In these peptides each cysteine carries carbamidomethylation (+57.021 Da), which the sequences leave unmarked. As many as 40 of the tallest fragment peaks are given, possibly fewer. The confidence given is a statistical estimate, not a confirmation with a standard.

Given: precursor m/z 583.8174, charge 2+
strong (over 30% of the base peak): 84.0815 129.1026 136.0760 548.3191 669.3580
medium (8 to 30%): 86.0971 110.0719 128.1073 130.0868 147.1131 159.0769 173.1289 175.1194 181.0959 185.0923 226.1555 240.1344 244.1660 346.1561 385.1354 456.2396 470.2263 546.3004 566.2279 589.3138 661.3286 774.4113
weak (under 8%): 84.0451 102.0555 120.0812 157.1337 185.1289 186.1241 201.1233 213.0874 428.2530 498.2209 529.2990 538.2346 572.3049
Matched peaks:
y1+ +R 175.1194
y5+ 546.3004
y6+ +D 661.3286
y7+ +L 774.4113
y8++ +H 456.2396
b2+ +AL 185.1289
a2+ 157.1337
L/I immonium 86.0971
H immonium 110.0719
Matches:
- ALAHLDLSGNR [0.99]
PTMs: none
Formula: C49H83N17O16
Calculated monoisotopic mass: 1165.6204 Da
Intensity explained: 20%
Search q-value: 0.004

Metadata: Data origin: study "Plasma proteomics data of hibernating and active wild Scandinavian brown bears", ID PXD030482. The sample comes from Ursus arctos arctos. The sample: material: blood plasma (EDTA); extract: 50K MWCO filter permeate. The proteins underwent trypsin digestion. Mass spectrometer: Q Exactive HF. Fragmentation method: HCD.